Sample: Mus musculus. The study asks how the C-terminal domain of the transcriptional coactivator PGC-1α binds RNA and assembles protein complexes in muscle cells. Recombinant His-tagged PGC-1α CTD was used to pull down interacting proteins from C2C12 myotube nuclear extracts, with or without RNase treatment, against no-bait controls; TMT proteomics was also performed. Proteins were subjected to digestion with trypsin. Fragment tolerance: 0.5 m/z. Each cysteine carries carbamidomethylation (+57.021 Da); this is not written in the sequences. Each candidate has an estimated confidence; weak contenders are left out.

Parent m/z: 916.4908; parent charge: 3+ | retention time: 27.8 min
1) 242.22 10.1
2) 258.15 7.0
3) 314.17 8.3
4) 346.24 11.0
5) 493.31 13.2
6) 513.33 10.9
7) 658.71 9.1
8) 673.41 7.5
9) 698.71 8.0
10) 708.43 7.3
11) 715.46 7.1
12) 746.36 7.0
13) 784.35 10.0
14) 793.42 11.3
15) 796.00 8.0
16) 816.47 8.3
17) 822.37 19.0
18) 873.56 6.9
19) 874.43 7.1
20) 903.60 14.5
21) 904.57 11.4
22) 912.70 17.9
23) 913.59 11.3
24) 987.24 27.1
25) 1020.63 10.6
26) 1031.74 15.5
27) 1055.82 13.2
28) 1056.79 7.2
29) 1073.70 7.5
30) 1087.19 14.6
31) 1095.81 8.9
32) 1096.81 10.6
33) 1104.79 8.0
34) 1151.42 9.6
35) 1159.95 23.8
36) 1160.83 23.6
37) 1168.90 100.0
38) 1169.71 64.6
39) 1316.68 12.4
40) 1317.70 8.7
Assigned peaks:
258.15	y2-NH3+
346.24	y3+
493.31	y4+
822.37	y22+++
903.60	y16-H2O++
912.70	y16++
1020.63	y9+ or b19++
1168.90	y21++
Peptide call: LGIKPESAQPHRPTTNPNTSKFAQK, 90%
Mods: none
Formula: C120H195N37O37
Calculated monoisotopic mass: 2746.4515 Da
Mass error: -0.3 ppm
Explained intensity: 32%
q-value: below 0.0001
Precursor neutral mass: 2746.451 Da
Stretches of unproven order: L1-I3, P5-Q9, P10-K21, A23-K25